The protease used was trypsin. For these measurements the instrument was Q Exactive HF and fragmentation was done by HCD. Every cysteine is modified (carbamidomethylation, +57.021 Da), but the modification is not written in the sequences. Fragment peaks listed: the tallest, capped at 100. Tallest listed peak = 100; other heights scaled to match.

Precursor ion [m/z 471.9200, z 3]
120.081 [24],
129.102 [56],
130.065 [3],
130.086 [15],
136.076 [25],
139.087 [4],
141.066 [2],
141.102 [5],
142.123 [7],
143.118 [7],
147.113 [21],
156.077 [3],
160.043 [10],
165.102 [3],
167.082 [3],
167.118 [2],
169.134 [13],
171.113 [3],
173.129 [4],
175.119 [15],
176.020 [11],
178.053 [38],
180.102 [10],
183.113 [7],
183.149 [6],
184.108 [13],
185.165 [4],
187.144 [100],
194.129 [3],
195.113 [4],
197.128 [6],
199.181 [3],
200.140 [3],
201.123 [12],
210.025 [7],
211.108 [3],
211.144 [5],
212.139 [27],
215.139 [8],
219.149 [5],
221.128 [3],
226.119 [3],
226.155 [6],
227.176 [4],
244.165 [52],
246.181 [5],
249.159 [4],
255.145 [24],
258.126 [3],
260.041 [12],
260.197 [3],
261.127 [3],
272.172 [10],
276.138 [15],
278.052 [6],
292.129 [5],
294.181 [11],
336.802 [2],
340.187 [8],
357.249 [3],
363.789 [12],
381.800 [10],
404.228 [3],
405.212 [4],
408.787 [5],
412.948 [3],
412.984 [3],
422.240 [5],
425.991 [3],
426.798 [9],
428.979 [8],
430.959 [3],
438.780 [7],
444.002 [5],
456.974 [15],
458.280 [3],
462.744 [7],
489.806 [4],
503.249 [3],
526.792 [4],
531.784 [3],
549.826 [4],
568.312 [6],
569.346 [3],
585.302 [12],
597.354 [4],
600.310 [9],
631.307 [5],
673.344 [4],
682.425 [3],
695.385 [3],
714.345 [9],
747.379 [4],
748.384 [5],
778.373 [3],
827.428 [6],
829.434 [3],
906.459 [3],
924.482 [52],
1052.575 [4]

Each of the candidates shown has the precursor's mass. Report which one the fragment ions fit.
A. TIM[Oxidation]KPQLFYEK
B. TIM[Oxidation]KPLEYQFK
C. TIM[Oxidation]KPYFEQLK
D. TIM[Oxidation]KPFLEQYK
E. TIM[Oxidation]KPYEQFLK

TIM[Oxidation]KPLEYQFK, option B. Matching the b and y ions to the spectrum gives 8 for A, 12 for B, 9 for C, 8 for D and 9 for E.

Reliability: confident
Fragment ions: 120.08 is Imm-F | 129.10 is y(1)-H2O | 130.09 is y(1)-NH3 | 136.08 is Imm-Y | 147.11 is y(1) | 187.14 is a(2) | 197.13 is b(2)-H2O | 215.14 is b(2) | 294.18 is y(2) | 340.19 is int(PLE) | 404.23 is y(3)-H2O | 405.21 is y(3)-NH3 | 422.24 is y(3) | 462.74 is y(7)++ | 503.25 is int(PLEY) | 526.79 is y(8)++ | 568.31 is y(9)-CH4SO++ | 585.30 is y(4) | 600.31 is y(9)++ | 631.31 is int(PLEYQ) | 714.35 is y(5) | 778.37 is int(PLEYQF) | 827.43 is y(6) | 924.48 is y(7) | 1052.58 is y(8)